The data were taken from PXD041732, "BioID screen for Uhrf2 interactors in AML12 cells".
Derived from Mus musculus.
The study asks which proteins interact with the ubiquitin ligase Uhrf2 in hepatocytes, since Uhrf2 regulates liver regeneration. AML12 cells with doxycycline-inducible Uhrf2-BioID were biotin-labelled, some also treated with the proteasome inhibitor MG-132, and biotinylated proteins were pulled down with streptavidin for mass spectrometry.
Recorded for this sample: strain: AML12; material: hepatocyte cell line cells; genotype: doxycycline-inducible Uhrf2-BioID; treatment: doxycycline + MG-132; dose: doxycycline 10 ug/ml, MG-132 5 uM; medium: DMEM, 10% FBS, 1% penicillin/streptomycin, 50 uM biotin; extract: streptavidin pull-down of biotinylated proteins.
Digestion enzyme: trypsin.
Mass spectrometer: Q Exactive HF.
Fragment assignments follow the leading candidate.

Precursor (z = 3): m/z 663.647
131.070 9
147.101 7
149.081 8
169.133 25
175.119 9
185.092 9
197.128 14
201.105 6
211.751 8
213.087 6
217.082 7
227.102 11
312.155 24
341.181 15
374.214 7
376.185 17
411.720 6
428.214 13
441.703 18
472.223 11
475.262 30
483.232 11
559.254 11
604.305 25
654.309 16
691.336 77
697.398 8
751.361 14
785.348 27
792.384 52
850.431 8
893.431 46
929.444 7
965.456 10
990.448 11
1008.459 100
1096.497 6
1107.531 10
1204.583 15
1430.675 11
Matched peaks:
175.119,y1+ +R
374.214,y3+ +QA
475.262,y4+ +T
604.305,y5+ +E
691.336,y6+ +S
792.384,y7+ +T
893.431,y8+ +T
1008.459,y9+ +D
1107.531,y10+ +V
1204.583,y11+ +P
1430.675,y13+ +PE
929.444,y17++
472.223,b4+
559.254,b5+ +S
785.348,b7+ +PE
441.703,b8++ +P
1096.497,b10+ +VD
990.448,y9-H2O+
201.105,a2+
169.133,int PV-CO
185.092,int SP
197.128,int PV
213.087,int PD
217.082,int DT
227.102,int PE
312.155,int PVD
341.181,int PDK
428.214,int PDKS
654.309,int PDKSPE
Assignment: MPDKSPEPVDTTSETQAR
Assignment confidence: almost certain
PTMs: none | Chemical formula: C81H133N23O33S | Monoisotopic mass: 1987.9157 Da | Backbone bonds with an ion: 13 of 17 | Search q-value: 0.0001 | Protein: Proliferation marker protein Ki-67 (Mki67, E9PVX6) | Observed mass: 1987.919 Da